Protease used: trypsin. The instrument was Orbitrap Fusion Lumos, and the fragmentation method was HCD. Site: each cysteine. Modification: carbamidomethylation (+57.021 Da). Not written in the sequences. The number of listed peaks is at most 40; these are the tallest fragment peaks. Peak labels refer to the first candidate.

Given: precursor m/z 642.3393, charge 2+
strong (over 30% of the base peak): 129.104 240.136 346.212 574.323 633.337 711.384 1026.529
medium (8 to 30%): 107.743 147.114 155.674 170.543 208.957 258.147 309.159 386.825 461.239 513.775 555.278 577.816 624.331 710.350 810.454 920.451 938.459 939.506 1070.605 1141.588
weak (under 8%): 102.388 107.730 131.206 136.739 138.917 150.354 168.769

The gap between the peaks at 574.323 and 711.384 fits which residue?
The two peaks differ by 137.061; this matches histidine (H), residue mass 137.059.

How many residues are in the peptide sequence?
12 amino acid residues.

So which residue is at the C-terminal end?
Lysine [K].

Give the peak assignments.
129.10 (y1-H2O); 147.11 (y1); 240.14 (b2-H2O); 258.15 (b2); 346.21 (y4); 461.24 (y5); 555.28 (b5-H2O); 574.32 (y6); 577.82 (y11^2); 633.34 (precursor-H2O^2); 710.35 (b6); 711.38 (y7); 810.45 (y8); 920.45 (b8-H2O); 938.46 (b8); 1026.53 (y10)

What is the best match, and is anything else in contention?
#1 EKSQ[+0.9840]VHLDAGAK 0.99

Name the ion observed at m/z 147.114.
The signal at m/z 147.114 is annotated y1: the last residue (K), charge 1+.

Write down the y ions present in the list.
y1, y4, y5, y6, y7, y8, y10 and y11.